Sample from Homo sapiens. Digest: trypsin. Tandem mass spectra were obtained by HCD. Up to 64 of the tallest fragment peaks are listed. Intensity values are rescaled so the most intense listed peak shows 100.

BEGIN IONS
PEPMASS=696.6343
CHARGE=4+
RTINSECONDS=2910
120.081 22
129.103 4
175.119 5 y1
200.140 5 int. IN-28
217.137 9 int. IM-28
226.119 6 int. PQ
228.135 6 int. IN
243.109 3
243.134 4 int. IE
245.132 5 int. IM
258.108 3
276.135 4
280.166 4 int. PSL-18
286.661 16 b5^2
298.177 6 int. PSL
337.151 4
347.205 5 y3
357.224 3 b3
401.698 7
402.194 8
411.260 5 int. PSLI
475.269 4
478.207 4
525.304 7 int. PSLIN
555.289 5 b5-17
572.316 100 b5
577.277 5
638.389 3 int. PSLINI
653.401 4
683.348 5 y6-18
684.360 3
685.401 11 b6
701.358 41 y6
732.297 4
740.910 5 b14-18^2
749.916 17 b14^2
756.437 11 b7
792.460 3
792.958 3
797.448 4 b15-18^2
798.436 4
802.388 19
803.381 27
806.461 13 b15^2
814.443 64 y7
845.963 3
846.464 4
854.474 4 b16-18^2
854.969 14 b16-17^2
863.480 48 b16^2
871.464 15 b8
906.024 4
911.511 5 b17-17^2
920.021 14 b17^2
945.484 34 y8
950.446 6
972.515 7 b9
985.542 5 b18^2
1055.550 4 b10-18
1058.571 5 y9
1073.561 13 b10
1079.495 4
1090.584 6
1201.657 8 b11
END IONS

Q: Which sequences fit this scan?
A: SLRQSLADTTKPSLINIMIEPQATR
Assignment confidence: near certain, 99%

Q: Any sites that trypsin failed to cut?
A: It contains 1, located after R3.

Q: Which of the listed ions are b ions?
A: b3, b5, b6, b7, b8, b9, b10, b11, b14, b15, b16, b17 and b18.